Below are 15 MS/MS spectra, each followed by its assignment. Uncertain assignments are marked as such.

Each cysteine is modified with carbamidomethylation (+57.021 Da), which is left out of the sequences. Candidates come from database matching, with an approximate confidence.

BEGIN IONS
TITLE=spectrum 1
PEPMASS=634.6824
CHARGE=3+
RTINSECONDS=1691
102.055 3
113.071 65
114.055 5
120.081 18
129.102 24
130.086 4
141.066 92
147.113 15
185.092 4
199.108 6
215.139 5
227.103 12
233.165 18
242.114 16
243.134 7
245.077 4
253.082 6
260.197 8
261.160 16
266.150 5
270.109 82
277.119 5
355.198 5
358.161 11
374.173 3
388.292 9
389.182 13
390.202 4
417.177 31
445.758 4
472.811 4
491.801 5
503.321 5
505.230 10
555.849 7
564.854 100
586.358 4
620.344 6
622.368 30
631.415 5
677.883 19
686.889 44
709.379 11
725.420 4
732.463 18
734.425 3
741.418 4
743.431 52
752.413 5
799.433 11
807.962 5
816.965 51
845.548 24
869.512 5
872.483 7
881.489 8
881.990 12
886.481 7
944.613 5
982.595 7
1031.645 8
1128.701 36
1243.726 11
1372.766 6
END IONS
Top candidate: (+43.01)-PEFLEDPSVLTKDKLK, 99%
Modifications: carbamylation on the N-terminus | Precursor mass error: +5.7 ppm | Share of listed intensity explained: 89% | Precursor neutral mass: 1901.025 Da
Peak annotations:
ion	m/z
imm(E)	102.055
a1	113.071
imm(F)	120.081
y1-H2O	129.102
y1-NH3	130.086
b1	141.066
y1	147.113
internal PS	185.092
internal LT	215.139
internal FL-CO	233.165
a2	242.114
internal LE	243.134
internal ED	245.077
y2	260.197
internal FL	261.160
b2	270.109
internal EF	277.119
internal LED	358.161
y3	388.292
a3	389.182
internal EFL	390.202
b3	417.177
y8 2+	472.811
y4	503.321
internal FLED	505.230
y10-H2O 2+	555.849
y10 2+	564.854
y11 2+	622.368
y5	631.415
y12-H2O 2+	677.883
y12 2+	686.889
y6	732.463
y13-H2O 2+	734.425
y13 2+	743.431
y14-H2O 2+	807.962
y14 2+	816.965
y7	845.548
y15-H2O 2+	872.483
y15 2+	881.489
y15 2+ iso1	881.990
y8	944.613
y9	1031.645
y10	1128.701
y11	1243.726
y12	1372.766

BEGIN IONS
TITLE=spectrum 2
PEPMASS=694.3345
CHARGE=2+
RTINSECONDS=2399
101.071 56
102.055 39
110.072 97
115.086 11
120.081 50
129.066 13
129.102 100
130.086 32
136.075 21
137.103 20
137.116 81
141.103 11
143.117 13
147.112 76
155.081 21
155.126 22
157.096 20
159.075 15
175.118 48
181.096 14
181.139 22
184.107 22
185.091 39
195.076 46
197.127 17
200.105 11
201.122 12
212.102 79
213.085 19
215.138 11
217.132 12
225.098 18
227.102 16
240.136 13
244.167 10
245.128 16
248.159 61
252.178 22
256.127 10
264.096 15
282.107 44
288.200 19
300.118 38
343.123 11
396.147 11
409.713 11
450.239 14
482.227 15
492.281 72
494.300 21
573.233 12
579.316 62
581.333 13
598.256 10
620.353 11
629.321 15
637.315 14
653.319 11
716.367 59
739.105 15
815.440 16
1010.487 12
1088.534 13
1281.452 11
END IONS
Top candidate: NPSDSAVHSPFTK selected as M+1, 90%
Modifications: none | Share of listed intensity explained: 57% | Precursor neutral mass: 1386.654 Da (M+1 peak)
Peak annotations:
ion	m/z
imm(H)	110.072
imm(F)	120.081
y1-H2O	129.102
y1-NH3	130.086
y1	147.112
internal PS-CO	157.096
internal SA	159.075
a2	184.107
internal PS	185.091
b2-NH3	195.076
b2	212.102
internal PF-CO	217.132
internal HS	225.098
internal PF	245.128
y2	248.159
b3-NH3	282.107
internal PSD	300.118
b4-H2O	396.147
y4	492.281
y5	579.316
y6	716.367
y7	815.440
y10	1088.534

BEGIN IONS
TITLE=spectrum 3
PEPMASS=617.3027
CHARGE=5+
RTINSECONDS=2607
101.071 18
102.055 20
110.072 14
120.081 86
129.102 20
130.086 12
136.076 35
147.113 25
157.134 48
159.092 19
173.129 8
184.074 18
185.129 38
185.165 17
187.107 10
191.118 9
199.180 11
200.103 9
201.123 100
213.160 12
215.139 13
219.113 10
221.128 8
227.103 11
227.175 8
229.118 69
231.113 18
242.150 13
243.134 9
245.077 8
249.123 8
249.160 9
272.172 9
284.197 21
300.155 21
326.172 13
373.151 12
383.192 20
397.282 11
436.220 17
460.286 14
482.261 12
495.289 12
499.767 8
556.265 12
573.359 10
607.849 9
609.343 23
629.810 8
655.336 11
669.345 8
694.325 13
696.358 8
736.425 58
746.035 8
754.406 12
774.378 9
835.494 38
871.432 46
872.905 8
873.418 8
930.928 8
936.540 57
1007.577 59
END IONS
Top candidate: ELTPEVLQEWLDELEEMMLVVHM(+15.99)PR, 90%
Modifications: oxidation on M23 | Precursor mass error: -2.9 ppm | Share of listed intensity explained: 16% | Precursor neutral mass: 3081.477 Da
Peak annotations:
ion	m/z
imm(Q)	101.071
a1	102.055
imm(H)	110.072
imm(W)	159.092
a2	215.139
y5 3+	219.113
b2	243.134
y2	272.172
b3-H2O	326.172
y8 2+	499.767
y4	556.265
y10 2+	629.810
y5	655.336
b6	669.345
y11 2+	694.325
y6	754.406
y14 2+	872.905

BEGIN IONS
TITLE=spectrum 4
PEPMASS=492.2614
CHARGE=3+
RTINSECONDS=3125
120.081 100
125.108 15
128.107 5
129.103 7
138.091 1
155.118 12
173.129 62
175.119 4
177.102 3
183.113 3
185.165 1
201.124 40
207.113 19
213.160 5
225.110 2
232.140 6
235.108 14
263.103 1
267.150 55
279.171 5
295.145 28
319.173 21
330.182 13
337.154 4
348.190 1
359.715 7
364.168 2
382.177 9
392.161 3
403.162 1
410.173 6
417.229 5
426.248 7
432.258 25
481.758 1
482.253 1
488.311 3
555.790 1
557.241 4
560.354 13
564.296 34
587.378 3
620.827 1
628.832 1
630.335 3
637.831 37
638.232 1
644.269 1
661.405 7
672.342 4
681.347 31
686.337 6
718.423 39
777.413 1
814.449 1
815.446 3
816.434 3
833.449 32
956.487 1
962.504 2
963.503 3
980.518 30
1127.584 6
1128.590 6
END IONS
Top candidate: LSFFFDGTKLSGR, 99%
Modifications: none | Precursor mass error: +0.5 ppm | Share of listed intensity explained: 87% | Precursor neutral mass: 1473.762 Da
Peak annotations:
ion	m/z
imm(F)	120.081
a2	173.129
y1	175.119
b2-H2O	183.113
b2	201.124
internal SF-CO	207.113
y2	232.140
internal SF	235.108
internal FD	263.103
internal FF-CO	267.150
internal FF	295.145
y3	319.173
b3-H2O	330.182
b3	348.190
y7 2+	359.715
internal SFF-H2O	364.168
internal SFF	382.177
internal FFD	410.173
y8 2+	417.229
y4	432.258
y9-H2O 2+	481.758
y9-NH3 2+	482.253
internal FFFD	557.241
y5	560.354
y10 2+	564.296
y11-H2O 2+	628.832
y11 2+	637.831
y6	661.405
y12-H2O 2+	672.342
y12 2+	681.347
y7	718.423
y8-H2O	815.446
y8	833.449
y9-H2O	962.504
y9	980.518
y10	1127.584
y10 iso1	1128.590

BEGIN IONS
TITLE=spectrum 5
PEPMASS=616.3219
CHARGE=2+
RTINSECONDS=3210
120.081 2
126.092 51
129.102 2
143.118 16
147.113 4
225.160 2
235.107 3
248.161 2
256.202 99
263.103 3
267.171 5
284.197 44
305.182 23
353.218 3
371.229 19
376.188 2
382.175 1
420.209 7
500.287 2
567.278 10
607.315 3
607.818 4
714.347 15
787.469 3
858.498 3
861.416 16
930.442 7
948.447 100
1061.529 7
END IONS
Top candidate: (+42.01)-KLSFFFDGTK, 95% or K(+42.01)LSFFFDGTK, 5%
The doubt is over which residue is modified.
Modifications: acetylation on the N-terminus | Precursor mass error: +0.6 ppm | Share of listed intensity explained: 87% | Precursor neutral mass: 1230.629 Da
Peak annotations under the best match:
ion	m/z
imm(F)	120.081
y1-H2O	129.102
a1	143.118
y1	147.113
internal SF	235.107
y2	248.161
a2	256.202
internal FD	263.103
b2-NH3	267.171
b2	284.197
y3	305.182
b3-H2O	353.218
b3	371.229
internal SFF	382.175
y4	420.209
b4-H2O	500.287
y5	567.278
prec-H2O 2+	607.315
prec-H2O 2+ iso1	607.818
y6	714.347
y7	861.416
y8-H2O	930.442
y8	948.447
y9	1061.529

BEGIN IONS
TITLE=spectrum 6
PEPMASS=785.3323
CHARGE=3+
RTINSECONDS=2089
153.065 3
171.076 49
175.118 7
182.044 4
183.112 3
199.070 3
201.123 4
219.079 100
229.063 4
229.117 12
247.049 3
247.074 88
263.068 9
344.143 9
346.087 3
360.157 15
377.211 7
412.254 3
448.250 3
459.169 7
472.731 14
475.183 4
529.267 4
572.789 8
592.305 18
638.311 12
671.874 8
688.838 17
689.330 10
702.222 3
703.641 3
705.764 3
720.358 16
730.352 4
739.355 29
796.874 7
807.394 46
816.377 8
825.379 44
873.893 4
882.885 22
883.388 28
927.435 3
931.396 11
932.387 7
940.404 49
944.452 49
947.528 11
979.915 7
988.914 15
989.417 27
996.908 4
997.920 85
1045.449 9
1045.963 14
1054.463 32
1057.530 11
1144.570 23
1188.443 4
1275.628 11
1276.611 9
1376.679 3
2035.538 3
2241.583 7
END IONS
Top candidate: DMLDDDGDTTMSLHSQGSATTR, 99%
Modifications: none | Precursor mass error: -2.0 ppm | Share of listed intensity explained: 85% | Precursor neutral mass: 2352.975 Da
Peak annotations:
ion	m/z
y1	175.118
internal SL-H2O	183.112
internal SL	201.123
a2	219.079
b2-H2O	229.063
internal LD	229.117
b2	247.074
internal LDD	344.143
internal DDD	346.087
b3	360.157
y3	377.211
y4	448.250
internal LDDD	459.169
y9 2+	472.731
b4	475.183
y10 2+	529.267
y11 2+	572.789
y6	592.305
y12 2+	638.311
y13 2+	688.838
y7	720.358
y14-H2O 2+	730.352
y14 2+	739.355
y15 2+	796.874
y8	807.394
y16-H2O 2+	816.377
y16 2+	825.379
y17-H2O 2+	873.893
y17 2+	882.885
y17 2+ iso1	883.388
y9-NH3	927.435
y18-H2O 2+	931.396
y18 2+	940.404
y9	944.452
y19-H2O 2+	988.914
y19-NH3 2+	989.417
y19 2+	997.920
y20-H2O 2+	1045.449
y20-NH3 2+	1045.963
y20 2+	1054.463
y10	1057.530
y11	1144.570
y12	1275.628
y13	1376.679

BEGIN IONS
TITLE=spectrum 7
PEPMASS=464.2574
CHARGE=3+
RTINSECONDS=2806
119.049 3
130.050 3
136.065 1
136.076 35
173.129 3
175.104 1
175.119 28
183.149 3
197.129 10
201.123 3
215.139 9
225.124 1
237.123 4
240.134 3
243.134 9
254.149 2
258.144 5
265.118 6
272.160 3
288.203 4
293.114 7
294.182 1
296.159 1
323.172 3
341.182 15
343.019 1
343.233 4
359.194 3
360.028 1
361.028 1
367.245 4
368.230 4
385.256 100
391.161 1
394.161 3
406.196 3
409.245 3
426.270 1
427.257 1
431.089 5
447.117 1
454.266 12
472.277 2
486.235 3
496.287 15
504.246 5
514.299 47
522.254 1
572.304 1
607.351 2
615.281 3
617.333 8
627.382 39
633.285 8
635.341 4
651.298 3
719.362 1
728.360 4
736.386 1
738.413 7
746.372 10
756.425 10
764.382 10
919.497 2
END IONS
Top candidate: ISGLTYEIEPIR, 98%
Modifications: none | Precursor mass error: -0.0 ppm | Share of listed intensity explained: 83% | Precursor neutral mass: 1389.750 Da
Peak annotations:
ion	m/z
imm(Y)	136.076
a2	173.129
y1	175.119
internal LT-H2O	197.129
b2	201.123
internal LT	215.139
internal EI-H2O	225.124
internal TY-CO	237.123
b3-H2O	240.134
internal EI	243.134
internal GLT-H2O	254.149
b3	258.144
internal TY	265.118
internal GLT	272.160
y2	288.203
internal YE	293.114
internal SGLT	359.194
y3-H2O	367.245
y3-NH3	368.230
y3	385.256
internal TYE	394.161
internal YEI	406.196
b5-H2O	454.266
b5	472.277
y4-H2O	496.287
y4	514.299
b6-H2O	617.333
y5	627.382
b6	635.341
a7	736.386
y6-H2O	738.413
b7-H2O	746.372
y6	756.425
b7	764.382
y7	919.497

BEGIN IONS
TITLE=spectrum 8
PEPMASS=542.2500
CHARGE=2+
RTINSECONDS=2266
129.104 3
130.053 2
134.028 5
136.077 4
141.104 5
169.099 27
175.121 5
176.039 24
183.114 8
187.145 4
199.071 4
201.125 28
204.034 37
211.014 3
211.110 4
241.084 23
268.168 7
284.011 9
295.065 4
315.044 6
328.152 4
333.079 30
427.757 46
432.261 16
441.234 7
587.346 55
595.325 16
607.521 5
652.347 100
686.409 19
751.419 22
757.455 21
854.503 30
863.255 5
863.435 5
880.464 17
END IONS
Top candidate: (+43.01)-CEVGYTGVR, 99%
Modifications: carbamylation on the N-terminus | Precursor mass error: +3.6 ppm | Share of listed intensity explained: 31% | Precursor neutral mass: 1082.485 Da
Peak annotations:
ion	m/z
imm(Y)	136.077
y1	175.121
y4	432.261
y5	595.325
y6	652.347
y7	751.419
y8-NH3	863.435
y8	880.464

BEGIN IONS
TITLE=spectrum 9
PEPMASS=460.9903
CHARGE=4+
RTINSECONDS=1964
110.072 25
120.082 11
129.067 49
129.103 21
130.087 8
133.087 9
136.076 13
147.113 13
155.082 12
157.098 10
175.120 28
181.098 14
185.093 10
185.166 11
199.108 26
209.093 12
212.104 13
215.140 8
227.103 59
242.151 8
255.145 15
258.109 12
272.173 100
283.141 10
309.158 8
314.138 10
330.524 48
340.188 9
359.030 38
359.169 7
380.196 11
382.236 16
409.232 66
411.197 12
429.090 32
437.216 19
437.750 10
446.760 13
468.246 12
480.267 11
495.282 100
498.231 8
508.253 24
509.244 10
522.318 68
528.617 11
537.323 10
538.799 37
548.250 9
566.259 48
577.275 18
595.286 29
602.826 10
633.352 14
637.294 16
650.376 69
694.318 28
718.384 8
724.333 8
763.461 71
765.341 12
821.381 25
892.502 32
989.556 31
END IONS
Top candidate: GAEPPGGAGASPELQLHPR, 99%
Modifications: none | Precursor mass error: +5.1 ppm | Share of listed intensity explained: 77% | Precursor neutral mass: 1839.932 Da
Peak annotations:
ion	m/z
imm(H)	110.072
b2	129.067
internal PG	155.082
internal SP-CO	157.098
y1	175.120
internal SP	185.093
internal EP-CO	199.108
internal EP-H2O	209.093
internal PGG	212.104
internal EP	227.103
internal LQ	242.151
y2-NH3	255.145
b3	258.109
y2	272.173
internal PGGA	283.141
internal PPGG	309.158
internal SPE	314.138
y8 3+	330.524
internal PEL	340.188
internal PPGGA	380.196
y6 2+	382.236
y3	409.232
internal PGGAGA	411.197
internal PPGGAG	437.216
y7-H2O 2+	437.750
y7 2+	446.760
internal PELQ	468.246
y8 2+	495.282
y4	522.318
y16 3+	528.617
y9 2+	538.799
b7-H2O	548.250
b7	566.259
y11 2+	602.826
y5-NH3	633.352
b8	637.294
y5	650.376
b9	694.318
y6	763.461
y7	892.502
y8	989.556

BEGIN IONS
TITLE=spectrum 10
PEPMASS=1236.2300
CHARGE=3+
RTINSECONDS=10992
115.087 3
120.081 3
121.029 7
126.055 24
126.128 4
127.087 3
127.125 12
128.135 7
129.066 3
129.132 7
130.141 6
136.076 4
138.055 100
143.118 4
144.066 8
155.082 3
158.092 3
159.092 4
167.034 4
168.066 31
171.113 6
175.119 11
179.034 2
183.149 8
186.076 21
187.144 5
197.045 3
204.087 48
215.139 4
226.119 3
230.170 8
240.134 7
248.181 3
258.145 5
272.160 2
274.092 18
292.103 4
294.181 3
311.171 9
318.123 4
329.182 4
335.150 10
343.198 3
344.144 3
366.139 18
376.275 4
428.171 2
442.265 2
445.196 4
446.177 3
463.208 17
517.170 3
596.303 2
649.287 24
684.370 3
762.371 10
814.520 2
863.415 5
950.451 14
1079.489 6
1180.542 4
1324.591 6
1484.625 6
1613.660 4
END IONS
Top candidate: AVSALGNAYFGSGSGPITLDDVECSGTESTLWQCR selected as M+1, 90%
Modifications: only the fixed ones | Share of listed intensity explained: 33% | Precursor neutral mass: 3705.668 Da (M+1 peak)
Peak annotations:
ion	m/z
imm(F)	120.081
imm(Y)	136.076
a2	143.118
y1-NH3	158.092
imm(W)	159.092
b2	171.113
y1	175.119
b3-H2O	240.134
b3	258.145
internal SAL	272.160
b4-H2O	311.171
y2-NH3	318.123
b4	329.182
y2	335.150
internal LDD	344.144
b5	442.265
y3-H2O	445.196
y3-NH3	446.177
y3	463.208
b7-NH3	596.303
y4	649.287
b8	684.370
y5	762.371
y6	863.415
y7	950.451
y8	1079.489
y9	1180.542
y11	1324.591
y12	1484.625
y13	1613.660

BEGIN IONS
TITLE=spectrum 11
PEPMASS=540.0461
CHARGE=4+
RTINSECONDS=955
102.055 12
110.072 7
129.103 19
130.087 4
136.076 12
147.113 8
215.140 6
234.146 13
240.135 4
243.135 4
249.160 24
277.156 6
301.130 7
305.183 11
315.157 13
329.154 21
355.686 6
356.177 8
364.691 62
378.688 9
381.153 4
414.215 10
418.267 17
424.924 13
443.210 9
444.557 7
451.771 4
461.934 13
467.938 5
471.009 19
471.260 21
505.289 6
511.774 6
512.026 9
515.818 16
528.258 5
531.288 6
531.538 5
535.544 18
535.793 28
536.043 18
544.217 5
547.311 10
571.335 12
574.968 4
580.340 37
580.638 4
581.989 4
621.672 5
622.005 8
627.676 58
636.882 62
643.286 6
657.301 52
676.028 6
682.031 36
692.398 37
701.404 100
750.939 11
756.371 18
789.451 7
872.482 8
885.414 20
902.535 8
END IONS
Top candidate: LYHNEVEIEKLNKELASK, 99%
Modifications: none | Precursor mass error: +3.5 ppm | Share of listed intensity explained: 84% | Precursor neutral mass: 2156.155 Da
Peak annotations:
ion	m/z
imm(E)	102.055
imm(H)	110.072
y1-H2O	129.103
y1-NH3	130.087
imm(Y)	136.076
y1	147.113
internal EI-CO	215.140
y2	234.146
internal EI	243.135
a2	249.160
b2	277.156
internal YH	301.130
y3	305.183
b5 2+	329.154
b6 2+	378.688
internal HNE	381.153
b3	414.215
y4	418.267
y11 3+	424.924
b7 2+	443.210
y8 2+	451.771
y12 3+	467.938
y16 4+	471.009
y16 4+ iso1	471.260
y17 4+	511.774
y17 4+ iso1	512.026
y9 2+	515.818
b4	528.258
prec-H2O 4+	535.544
prec-NH3 4+	535.793
prec-NH3 4+ iso1	536.043
internal YHNE	544.217
y5	547.311
y10-H2O 2+	571.335
y10 2+	580.340
b14 3+	580.638
y15 3+	581.989
y16 3+	627.676
y11 2+	636.882
b5	657.301
y17 3+	682.031
y12-H2O 2+	692.398
y12 2+	701.404
y13 2+	750.939
b6	756.371
y7	789.451
y15 2+	872.482
b7	885.414
y8	902.535

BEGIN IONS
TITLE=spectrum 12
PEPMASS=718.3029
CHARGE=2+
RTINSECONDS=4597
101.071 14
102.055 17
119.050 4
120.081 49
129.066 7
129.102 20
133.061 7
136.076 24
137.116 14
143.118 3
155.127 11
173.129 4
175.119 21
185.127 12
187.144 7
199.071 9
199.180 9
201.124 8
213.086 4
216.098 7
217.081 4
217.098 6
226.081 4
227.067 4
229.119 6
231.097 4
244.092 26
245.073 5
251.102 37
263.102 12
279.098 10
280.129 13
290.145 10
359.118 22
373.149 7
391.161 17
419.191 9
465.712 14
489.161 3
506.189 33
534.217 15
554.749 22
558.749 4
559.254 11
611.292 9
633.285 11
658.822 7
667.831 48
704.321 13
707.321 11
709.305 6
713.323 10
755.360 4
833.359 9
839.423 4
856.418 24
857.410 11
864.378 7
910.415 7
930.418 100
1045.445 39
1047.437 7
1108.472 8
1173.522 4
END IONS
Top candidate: FN(+0.98)QDPEAVDEDR, 99%
Modifications: deamidation on N2 | Precursor mass error: +0.9 ppm | Share of listed intensity explained: 51% | Precursor neutral mass: 1434.591 Da
Peak annotations:
ion	m/z
imm(Q)	101.071
imm(E)	102.055
imm(F)	120.081
y1	175.119
internal DP	213.086
internal N(+0.98)Q-CO	216.098
internal N(+0.98)Q	244.092
b2	263.102
y2	290.145
internal N(+0.98)QD	359.118
b3-H2O	373.149
b3	391.161
y3	419.191
y8 2+	465.712
b4-NH3	489.161
b4	506.189
y4	534.217
y5	633.285
y6	704.321
y7	833.359
y8	930.418
y9	1045.445

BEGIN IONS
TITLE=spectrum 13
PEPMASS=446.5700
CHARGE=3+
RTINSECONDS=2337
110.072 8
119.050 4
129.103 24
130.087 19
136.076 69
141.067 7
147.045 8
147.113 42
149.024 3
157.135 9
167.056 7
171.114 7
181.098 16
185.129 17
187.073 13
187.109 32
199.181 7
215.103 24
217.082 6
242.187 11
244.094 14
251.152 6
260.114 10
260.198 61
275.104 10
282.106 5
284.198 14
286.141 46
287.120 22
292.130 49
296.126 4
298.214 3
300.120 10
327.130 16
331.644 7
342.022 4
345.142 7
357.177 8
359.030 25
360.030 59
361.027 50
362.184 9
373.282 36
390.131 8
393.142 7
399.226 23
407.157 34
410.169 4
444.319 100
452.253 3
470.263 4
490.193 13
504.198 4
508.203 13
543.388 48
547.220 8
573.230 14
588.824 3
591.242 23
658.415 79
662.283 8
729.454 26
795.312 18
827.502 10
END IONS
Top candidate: YQDTTADVALLK, 99%
Modifications: none | Precursor mass error: +0.5 ppm | Share of listed intensity explained: 74% | Precursor neutral mass: 1336.688 Da
Peak annotations:
ion	m/z
y1-H2O	129.103
y1-NH3	130.087
imm(Y)	136.076
y1	147.113
internal AL-CO	157.135
internal VA	171.114
internal AL	185.129
internal AD	187.073
internal DV-CO	187.109
internal DV	215.103
internal DT	217.082
y2-H2O	242.187
internal QD	244.094
y2	260.198
b2-NH3	275.104
internal VAL	284.198
internal ADV	286.141
b2	292.130
internal ALL	298.214
internal QDT-H2O	327.130
internal QDT	345.142
internal ADVA	357.177
y3	373.282
b3-NH3	390.131
internal DVAL	399.226
b3	407.157
y4	444.319
b4-H2O	490.193
b4	508.203
y5	543.388
b5-H2O	591.242
y6	658.415
b6-H2O	662.283
y7	729.454
b7	795.312

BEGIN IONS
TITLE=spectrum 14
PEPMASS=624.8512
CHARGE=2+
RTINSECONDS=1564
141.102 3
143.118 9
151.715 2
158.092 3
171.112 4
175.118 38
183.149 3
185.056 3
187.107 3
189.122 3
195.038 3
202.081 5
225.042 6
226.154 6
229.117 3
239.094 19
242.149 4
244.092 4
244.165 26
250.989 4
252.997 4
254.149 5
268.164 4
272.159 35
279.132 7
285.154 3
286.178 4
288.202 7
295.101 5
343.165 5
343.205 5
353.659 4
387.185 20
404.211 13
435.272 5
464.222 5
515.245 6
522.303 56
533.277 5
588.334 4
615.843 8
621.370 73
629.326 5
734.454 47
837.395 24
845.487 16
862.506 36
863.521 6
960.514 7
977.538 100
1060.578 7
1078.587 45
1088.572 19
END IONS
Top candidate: (+42.01)-KTDQLVSFLR, 99%
Modifications: acetylation on the N-terminus | Precursor mass error: +0.4 ppm | Share of listed intensity explained: 76% | Precursor neutral mass: 1247.688 Da
Peak annotations:
ion	m/z
a1	143.118
y1-NH3	158.092
b1	171.112
y1	175.118
internal VS	187.107
internal QL	242.149
internal DQ	244.092
a2	244.165
b2-H2O	254.149
b2	272.159
y2	288.202
b3	387.185
y3	435.272
b4	515.245
y4	522.303
prec-H2O 2+	615.843
y5	621.370
y6	734.454
y7-NH3	845.487
y7	862.506
y8-NH3	960.514
y8	977.538
y9-H2O	1060.578
y9	1078.587

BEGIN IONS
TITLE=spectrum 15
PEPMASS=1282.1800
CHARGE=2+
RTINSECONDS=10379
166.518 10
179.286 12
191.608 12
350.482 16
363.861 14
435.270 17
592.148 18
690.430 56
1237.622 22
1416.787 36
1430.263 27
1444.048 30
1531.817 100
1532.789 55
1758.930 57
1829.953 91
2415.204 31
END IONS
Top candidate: VNTFSALANIDLALEQGDALALFR selected as M+1, 75% or VN(+0.98)TFSALANIDLALEQGDALALFR, 15%
Either deamidation, or the instrument picked a heavier isotope.
Precursor neutral mass: 2562.345 Da (M+1 peak)
Peak annotations under the best match:
ion	m/z
y3	435.270
y6	690.430
y13	1416.787
y14	1531.817
y16	1758.930
y17	1829.953

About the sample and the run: The sample was taken from Homo sapiens. enzyme=trypsin. The fragments were produced by HCD.